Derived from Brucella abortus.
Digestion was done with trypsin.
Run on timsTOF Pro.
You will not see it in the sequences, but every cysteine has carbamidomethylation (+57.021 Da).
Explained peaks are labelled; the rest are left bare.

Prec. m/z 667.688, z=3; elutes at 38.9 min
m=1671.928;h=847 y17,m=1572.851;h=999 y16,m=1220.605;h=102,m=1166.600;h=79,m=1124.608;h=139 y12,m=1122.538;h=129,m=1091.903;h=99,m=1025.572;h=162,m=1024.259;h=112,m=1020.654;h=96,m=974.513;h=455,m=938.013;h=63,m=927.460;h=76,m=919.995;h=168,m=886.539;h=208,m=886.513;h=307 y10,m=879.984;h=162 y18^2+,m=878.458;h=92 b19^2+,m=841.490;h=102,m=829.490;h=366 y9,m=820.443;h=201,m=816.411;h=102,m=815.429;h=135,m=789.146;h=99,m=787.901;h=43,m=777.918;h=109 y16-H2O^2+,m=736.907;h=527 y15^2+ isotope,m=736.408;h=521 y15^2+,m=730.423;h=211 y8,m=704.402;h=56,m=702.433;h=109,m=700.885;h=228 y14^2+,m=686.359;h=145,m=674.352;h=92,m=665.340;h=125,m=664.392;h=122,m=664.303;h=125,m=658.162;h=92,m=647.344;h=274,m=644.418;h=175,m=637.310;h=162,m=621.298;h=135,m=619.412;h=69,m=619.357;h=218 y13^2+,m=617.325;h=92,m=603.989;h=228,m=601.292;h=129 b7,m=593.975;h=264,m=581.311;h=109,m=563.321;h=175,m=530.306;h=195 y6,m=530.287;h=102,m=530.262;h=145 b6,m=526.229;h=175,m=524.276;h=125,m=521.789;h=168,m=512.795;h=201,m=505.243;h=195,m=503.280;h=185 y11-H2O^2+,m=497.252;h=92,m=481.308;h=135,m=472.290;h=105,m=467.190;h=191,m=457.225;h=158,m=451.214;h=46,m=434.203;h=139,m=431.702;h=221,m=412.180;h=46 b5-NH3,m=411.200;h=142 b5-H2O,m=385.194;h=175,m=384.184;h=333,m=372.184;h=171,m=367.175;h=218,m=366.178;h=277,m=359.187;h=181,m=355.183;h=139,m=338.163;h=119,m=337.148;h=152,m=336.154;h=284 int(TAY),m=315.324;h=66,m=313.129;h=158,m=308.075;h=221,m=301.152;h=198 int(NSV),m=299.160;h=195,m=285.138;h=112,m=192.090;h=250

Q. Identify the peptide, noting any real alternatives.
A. GANSVTAYITHGVLSGGAVAR (prob. 99%)

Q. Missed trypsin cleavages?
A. The peptide contains none.

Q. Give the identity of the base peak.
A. m/z 1572.851 is due to y16, that is, the last 16 residues (TAYITHGVLSGGAVAR), charge 1+.